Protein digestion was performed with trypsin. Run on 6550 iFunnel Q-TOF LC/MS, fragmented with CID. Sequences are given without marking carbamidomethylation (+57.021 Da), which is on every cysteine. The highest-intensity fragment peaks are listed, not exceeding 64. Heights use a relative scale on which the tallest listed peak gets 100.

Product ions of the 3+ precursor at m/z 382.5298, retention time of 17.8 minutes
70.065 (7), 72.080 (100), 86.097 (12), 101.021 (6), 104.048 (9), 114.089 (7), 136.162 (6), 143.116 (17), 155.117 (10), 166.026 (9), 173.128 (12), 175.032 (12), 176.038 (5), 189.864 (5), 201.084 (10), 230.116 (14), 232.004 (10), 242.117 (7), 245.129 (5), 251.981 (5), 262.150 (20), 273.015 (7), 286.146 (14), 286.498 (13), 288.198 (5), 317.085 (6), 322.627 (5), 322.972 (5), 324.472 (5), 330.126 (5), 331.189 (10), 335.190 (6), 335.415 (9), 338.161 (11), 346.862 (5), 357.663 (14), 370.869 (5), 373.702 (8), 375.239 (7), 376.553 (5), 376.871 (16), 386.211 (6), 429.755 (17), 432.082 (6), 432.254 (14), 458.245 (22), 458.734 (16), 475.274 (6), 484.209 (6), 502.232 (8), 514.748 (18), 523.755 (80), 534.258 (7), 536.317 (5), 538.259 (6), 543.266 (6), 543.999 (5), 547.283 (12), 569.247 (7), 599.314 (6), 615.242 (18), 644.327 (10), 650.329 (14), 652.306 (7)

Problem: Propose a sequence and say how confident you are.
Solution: VMRDPN(+0.98)GISR, probability 99%

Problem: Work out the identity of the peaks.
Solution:
- 262.15: y(2)
- 375.24: y(3)
- 432.25: y(4)
- 547.28: y(5)
- 644.33: y(6)
- 458.25: y(8)++
- 523.76: y(9)++
- 357.66: b(6)++
- 514.75: y(9)-H2O++
- 70.07: Imm-P
- 72.08: Imm-V
- 86.10: Imm-L/I

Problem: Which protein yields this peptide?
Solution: Polyadenylate-binding protein (L484_027495, W9RY32, Morus notabilis), residues 343 to 352; number of other genes with the same peptide: 2.

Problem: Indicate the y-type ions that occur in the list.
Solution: y2, y3, y4, y5, y6, y8 and y9.

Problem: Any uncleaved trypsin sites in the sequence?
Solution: 1 (after R3).